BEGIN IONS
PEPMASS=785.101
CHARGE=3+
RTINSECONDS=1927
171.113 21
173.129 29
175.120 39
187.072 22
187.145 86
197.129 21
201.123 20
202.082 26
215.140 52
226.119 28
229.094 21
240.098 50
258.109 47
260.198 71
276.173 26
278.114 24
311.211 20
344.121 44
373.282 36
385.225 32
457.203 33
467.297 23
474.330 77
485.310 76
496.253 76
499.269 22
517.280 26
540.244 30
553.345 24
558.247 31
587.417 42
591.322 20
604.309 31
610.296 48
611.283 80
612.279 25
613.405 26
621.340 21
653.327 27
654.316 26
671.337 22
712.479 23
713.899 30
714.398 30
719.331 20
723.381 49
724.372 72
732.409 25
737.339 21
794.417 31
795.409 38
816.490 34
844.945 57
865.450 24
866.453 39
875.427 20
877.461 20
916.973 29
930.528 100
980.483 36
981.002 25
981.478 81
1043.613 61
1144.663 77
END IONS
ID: [Formyl]-VFKNSKYNSLTINNDITLLK, probability 85% or anything else, probability 15%
Cleavages seen: 11 of 19; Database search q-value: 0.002; Residues whose order the peaks leave open: V1-N4, Y7-L10, N14-D15, L19-K20
Peaks accounted for:
| m/z | ion |
|---|---|
| 187.15 | y3++ |
| 260.20 | y2 |
| 344.12 | int. NND |
| 373.28 | y3 |
| 385.23 | b3-H2O |
| 457.20 | int. INND |
| 474.33 | y4 |
| 496.25 | b8-H2O++ |
| 499.27 | b4-H2O |
| 517.28 | b4 |
| 587.42 | y5 |
| 604.31 | b5 |
| 714.40 | b6-H2O |
| 732.41 | b6 |
| 816.49 | y7 |
| 875.43 | b15-NH3++ |
| 877.46 | b7-H2O |
| 930.53 | y8 |
| 1043.61 | y9 |
| 1144.66 | y10 |

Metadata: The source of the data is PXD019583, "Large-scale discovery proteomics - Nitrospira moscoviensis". Organism: Nitrospira moscoviensis. Experimental condition: strain: M-1; genome: NZ_CP011801.1; material: cells; medium: NOB mineral salts medium with nitrite; setting: membrane bioreactor, steady state; extract: membrane protein fraction (DDM solubilised). Protease used: trypsin. The measurements were made on Q Exactive.